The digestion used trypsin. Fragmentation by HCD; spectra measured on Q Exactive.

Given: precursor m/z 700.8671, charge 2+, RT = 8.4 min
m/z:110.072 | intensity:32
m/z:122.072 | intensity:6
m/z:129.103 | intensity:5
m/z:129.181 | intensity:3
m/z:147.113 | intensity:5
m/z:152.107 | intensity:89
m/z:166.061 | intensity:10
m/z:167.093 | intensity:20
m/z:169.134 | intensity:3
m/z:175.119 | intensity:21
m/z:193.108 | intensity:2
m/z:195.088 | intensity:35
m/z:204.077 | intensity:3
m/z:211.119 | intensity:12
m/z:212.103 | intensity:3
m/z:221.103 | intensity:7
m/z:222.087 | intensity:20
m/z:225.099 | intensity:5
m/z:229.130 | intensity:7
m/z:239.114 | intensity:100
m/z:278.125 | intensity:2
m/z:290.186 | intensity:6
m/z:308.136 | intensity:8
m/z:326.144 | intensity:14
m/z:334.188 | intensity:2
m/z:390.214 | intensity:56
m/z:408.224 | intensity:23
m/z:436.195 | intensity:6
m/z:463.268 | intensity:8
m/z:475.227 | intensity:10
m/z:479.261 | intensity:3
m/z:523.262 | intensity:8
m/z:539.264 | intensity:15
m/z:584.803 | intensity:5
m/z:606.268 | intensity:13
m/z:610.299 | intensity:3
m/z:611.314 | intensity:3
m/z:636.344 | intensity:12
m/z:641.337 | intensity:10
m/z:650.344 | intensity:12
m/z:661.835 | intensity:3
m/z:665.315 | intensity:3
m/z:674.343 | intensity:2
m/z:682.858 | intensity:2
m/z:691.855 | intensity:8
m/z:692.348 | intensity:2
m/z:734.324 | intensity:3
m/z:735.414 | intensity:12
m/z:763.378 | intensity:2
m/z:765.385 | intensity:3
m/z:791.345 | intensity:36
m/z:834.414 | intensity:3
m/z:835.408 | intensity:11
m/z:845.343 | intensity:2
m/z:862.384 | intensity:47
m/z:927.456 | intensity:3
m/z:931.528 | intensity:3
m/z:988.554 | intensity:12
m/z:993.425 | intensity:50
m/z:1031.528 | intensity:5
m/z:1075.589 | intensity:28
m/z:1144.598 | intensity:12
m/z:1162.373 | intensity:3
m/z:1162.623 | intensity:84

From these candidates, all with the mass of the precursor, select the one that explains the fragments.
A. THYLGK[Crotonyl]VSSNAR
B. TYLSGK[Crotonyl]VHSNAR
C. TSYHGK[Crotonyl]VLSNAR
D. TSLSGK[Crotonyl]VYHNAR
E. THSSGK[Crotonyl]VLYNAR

E. Matching b and y ions: 4 for A, 2 for B, 2 for C, 2 for D and 12 for E.

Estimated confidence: secure
Peak identities:
175.119 y1
523.262 y4
636.344 y5
735.414 y6
931.528 y7
988.554 y8
1075.589 y9
1162.623 y10
650.344 y11++
239.114 b2
326.144 b3
765.385 b7
229.130 y2-NH3
1144.598 y10-H2O
641.337 y11-H2O++
221.103 b2-H2O
308.136 b3-H2O
211.119 a2
691.855 prec-H2O++
692.348 prec-NH3++
225.099 int. HS
110.072 H immonium